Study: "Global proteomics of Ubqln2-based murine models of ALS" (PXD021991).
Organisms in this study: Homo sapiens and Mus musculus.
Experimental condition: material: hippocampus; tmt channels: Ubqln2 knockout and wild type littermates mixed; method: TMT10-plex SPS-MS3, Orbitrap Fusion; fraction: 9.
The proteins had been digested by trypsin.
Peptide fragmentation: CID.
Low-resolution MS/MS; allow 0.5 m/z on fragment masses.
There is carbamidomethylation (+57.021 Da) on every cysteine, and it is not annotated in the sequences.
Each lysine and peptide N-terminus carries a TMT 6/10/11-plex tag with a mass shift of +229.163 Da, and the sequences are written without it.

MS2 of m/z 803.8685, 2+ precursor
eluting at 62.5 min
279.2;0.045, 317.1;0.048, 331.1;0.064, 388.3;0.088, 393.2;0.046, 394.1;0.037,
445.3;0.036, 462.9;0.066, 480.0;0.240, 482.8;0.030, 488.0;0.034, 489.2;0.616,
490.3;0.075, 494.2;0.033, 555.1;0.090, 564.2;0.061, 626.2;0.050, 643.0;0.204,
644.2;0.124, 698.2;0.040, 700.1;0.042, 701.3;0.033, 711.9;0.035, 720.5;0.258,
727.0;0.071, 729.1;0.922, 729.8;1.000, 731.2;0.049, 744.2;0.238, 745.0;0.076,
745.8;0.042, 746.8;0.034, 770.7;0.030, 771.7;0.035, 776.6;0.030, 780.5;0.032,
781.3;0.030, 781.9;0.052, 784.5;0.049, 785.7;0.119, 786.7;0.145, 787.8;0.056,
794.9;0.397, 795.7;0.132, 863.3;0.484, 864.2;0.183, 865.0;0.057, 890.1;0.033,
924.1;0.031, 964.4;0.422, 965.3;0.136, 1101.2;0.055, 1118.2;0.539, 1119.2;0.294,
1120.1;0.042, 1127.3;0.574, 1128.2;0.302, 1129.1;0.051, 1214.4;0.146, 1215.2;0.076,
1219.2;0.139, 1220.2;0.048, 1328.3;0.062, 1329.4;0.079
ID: SATPNYTYSNEM
Reliability: very strong, 99%
Lower-ranked matches: none found
Mods: only the fixed ones
Chemical formula: C66[13C]4H104N15[15N]O25S
Monoisotopic mass: 1605.7184 Da
Explained intensity: 58%
Backbone bonds with an ion: 9 of 11
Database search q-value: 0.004
Observed mass: 1605.722 Da
Specificity: one end was not made by the enzyme
Fragment assignments: 393.2 = y3; 480.0 = y4; 643.0 = y5; 744.2 = y6; 1118.2 = y9; 1219.2 = y10; 317.1 = b1; 388.3 = b2; 489.2 = b3; 700.1 = b5; 863.3 = b6; 964.4 = b7; 1127.3 = b8; 1214.4 = b9; 1328.3 = b10; 626.2 = y5-17; 727.0 = y6-17; 890.1 = y7-17; 1101.2 = y9-17; 794.9 = prec-18^2; 490.3 = b3 isotope; 745.0 = y6 isotope; 864.2 = b6 isotope; 965.3 = b7 isotope; 1119.2 = y9 isotope; 1128.2 = b8 isotope; 1220.2 = y10 isotope